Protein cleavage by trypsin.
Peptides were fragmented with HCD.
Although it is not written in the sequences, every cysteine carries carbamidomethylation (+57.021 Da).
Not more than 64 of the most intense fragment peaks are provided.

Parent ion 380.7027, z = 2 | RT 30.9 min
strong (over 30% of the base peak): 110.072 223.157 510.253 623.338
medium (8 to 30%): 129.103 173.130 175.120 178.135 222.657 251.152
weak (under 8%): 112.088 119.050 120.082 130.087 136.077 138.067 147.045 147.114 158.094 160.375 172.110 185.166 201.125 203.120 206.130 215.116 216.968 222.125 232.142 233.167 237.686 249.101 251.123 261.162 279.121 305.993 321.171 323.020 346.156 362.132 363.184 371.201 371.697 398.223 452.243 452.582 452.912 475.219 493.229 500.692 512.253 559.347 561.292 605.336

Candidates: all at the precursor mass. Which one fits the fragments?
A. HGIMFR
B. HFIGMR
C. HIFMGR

Final answer: C, HIFMGR. Ion matches (b and y): 2 for A, 4 for B and 7 for C.

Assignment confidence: firm
Interpreted peaks: 175.120 (y1); 232.142 (y2); 363.184 (y3); 510.253 (y4); 623.338 (y5); 251.152 (b2); 398.223 (b3); 158.094 (y1-NH3); 215.116 (y2-NH3); 346.156 (y3-NH3); 493.229 (y4-NH3); 223.157 (a2); 371.697 (parent-H2O 2+); 233.167 (internal-IF-CO); 261.162 (internal-IF); 110.072 (imm(H)); 112.088 (imm(R-NH3)); 120.082 (imm(F))